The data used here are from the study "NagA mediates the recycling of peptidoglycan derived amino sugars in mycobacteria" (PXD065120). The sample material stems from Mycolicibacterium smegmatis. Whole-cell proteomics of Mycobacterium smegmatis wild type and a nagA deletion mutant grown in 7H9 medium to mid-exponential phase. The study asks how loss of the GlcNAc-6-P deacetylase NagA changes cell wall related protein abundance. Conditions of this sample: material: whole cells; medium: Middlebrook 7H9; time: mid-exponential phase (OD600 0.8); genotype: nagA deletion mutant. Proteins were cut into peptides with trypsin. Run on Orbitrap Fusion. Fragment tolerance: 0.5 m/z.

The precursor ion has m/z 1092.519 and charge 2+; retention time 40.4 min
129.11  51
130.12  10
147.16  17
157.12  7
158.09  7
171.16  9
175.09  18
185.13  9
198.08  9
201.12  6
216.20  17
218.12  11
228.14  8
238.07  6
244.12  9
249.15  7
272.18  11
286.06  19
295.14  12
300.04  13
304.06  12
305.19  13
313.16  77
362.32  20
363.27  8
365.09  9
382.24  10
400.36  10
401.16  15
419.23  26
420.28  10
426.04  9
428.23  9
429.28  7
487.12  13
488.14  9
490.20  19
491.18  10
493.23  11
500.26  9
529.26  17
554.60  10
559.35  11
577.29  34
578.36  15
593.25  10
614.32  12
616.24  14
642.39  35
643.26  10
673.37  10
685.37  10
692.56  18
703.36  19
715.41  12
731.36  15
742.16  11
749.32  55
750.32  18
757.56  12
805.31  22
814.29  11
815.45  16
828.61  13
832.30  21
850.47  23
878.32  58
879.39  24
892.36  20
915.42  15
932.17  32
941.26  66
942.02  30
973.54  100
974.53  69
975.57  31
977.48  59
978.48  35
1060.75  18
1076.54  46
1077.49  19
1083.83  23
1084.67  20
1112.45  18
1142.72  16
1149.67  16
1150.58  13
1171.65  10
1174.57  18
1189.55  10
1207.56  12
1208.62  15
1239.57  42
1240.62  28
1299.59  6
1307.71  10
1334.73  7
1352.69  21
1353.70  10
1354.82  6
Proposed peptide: STDPSKSELYVVEGDSAGGSAK 0.99
Formula: C91H146N24O38 | Calculated mass: 2183.0230 Da | Explained intensity: 45% | Bonds covered: 17 of 21 | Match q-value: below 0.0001 | Protein match: DNA gyrase subunit B (gyrB, A0QNE0) | Protein positions: 447-468 | Organism: Mycolicibacterium smegmatis | Order taken from the database: S1-D3, S5-K6, G14-D15
Fragment assignments: y1-H2O = 129.11, y1 = 147.16, b2-H2O = 171.16, y2-NH3 = 201.12, y2 = 218.12, b3-H2O = 286.06, b3 = 304.06, y3 = 305.19, y4 = 362.32, b4 = 401.16, y5 = 419.23, y5 isotope = 420.28, y6 = 490.20, y7 = 577.29, y7 isotope = 578.36, b6 = 616.24, b7-H2O = 685.37, b7 = 703.36, y9-H2O = 731.36, y9 = 749.32, y9 isotope = 750.32, b8-H2O = 814.29, b8 = 832.30, y10 = 878.32, y10 isotope = 879.39, y19++ = 941.26, y11 = 977.48, y11 isotope = 978.48, y12 = 1076.54, y12 isotope = 1077.49, b11-H2O = 1189.55, b11 = 1207.56, y13 = 1239.57, y13 isotope = 1240.62, y14-H2O = 1334.73, y14 = 1352.69, y14 isotope = 1353.70